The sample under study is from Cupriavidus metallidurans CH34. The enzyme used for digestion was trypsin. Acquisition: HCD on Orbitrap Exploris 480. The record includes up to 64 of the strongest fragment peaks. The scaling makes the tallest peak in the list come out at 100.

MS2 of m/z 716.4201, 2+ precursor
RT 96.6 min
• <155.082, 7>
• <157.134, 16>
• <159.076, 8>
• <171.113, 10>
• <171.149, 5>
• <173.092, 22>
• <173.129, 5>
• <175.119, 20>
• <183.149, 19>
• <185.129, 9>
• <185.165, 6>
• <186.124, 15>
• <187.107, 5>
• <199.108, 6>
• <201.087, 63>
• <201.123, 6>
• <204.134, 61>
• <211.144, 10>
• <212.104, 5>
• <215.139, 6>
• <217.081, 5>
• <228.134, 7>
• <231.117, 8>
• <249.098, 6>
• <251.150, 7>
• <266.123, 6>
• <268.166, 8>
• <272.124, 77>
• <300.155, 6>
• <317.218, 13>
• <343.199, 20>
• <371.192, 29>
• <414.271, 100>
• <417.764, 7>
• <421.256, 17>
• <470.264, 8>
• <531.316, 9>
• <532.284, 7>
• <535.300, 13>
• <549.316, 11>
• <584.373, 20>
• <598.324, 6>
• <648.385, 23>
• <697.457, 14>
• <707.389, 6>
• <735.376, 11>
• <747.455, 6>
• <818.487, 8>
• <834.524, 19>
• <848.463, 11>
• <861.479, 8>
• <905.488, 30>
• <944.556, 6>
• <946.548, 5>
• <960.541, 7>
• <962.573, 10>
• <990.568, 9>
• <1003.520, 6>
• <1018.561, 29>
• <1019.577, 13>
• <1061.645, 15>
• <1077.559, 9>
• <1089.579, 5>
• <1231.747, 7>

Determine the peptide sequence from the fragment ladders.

In neutral form, the 2+ precursor at m/z 716.4201 has a mass of 1430.826 Da.

y ladder (C-terminus first), start = water + proton (19.018):
y2 204.134: +185.116 = possibly G + K
y3 317.218: +113.084 = L/I
y4 414.271: +97.053 = P
y6 584.373: +170.102 = possibly A + V, or G + L/I
y7 697.457: +113.084 = L/I
y8 834.524: +137.067 = H
y9 962.573: +128.049 = Q
y10 1061.645: +99.072 = V
y12 1231.747: +170.102 = possibly A + V, or G + L/I
Difference between MH+ and the last y ion: 200.09 = possibly A + E

b-ion series, N-terminus onward, starting at 1.007 (a proton):
b2 201.087: +200.080 = possibly A + E
b3 272.124: +71.037 = A
b4 371.192: +99.068 = V
b5 470.264: +99.072 = V
b6 598.324: +128.060 = Q
b7 735.376: +137.052 = H
b8 848.463: +113.087 = L/I
b9 905.488: +57.025 = G
b10 1018.561: +113.073 = L/I

Combined: {200.080}AVVQHLGLPL{185.116}. These steps give only the mass of each gap. Read L as L or I.

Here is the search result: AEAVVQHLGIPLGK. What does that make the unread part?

Gap 200.080 -> AE (200.080)
Gap 185.116 -> GK (185.116)
Whole peptide: calculated 1430.825 Da, measured 1430.826.

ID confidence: confident, 99%
Peak identities: y2 (204.13) | y3 (317.22) | y4 (414.27) | y6 (584.37) | y7 (697.46) | y8 (834.52) | y8++ (417.76) | y9 (962.57) | y10 (1061.65) | y12 (1231.75) | b2 (201.09) | b3 (272.12) | b4 (371.19) | b5 (470.26) | b6 (598.32) | b7 (735.38) | b8 (848.46) | b9 (905.49) | b10 (1018.56) | y2-H2O (186.12) | y2-NH3 (187.11) | b11-H2O++ (549.32) | a2 (173.09) | a4 (343.20) | a10 (990.57) | internal AV (171.11) | internal IP-CO (183.15) | internal IP (211.14) | internal VQ (228.13) | internal HL (251.15) | internal QH (266.12) | internal GIP (268.17) | internal EAV (300.16) | internal HLGI (421.26)